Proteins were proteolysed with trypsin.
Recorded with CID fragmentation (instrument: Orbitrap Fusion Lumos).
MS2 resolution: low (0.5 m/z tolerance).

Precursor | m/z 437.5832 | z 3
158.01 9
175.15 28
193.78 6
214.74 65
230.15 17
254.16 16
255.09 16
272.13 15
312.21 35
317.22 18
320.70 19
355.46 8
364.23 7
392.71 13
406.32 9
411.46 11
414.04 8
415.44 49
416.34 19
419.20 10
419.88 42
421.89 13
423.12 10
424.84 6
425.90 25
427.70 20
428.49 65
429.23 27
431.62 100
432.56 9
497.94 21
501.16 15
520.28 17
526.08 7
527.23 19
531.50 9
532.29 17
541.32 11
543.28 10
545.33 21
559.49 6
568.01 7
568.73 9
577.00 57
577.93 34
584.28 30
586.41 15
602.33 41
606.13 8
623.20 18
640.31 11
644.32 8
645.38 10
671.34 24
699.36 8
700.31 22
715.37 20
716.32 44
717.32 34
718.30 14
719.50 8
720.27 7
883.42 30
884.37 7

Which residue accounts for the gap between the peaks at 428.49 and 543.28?
Spacing 114.79 -> aspartate (D), residue mass 115.03.

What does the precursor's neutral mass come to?
1309.728 Da, which is the difference m/z − 1.00728 multiplied by 3.

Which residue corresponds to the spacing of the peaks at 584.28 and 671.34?
Observed difference: 87.06. Matching residue: serine (S). Residue mass: 87.03.

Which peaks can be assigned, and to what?
175.15: y1, 272.13: y2, 428.49: y3, 543.28: y4, 640.31: y5, 320.70: y5++, 364.23: y6++, 392.71: y7++, 497.94: y9++, 317.22: b1, 414.04: b2, 527.23: b3, 584.28: b4, 671.34: b5, 883.42: b7, 520.28: b8++, 568.73: b9++, 158.01: y1-NH3, 254.16: y2-H2O, 526.08: y4-NH3, 431.62: precursor-H2O+++, 884.37: b7 13C

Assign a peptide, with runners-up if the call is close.
[TMT6plex]-SPLGSPDRPR, very strong

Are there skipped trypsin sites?
No.

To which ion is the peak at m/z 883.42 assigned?
m/z 883.42 is labelled b7, which refers to the first 7 residues (SPLGSPD), charge 1+.

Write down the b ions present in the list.
b1, b2, b3, b4, b5, b7, b8 and b9.

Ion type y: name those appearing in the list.
y1, y2, y3, y4, y5, y6, y7 and y9.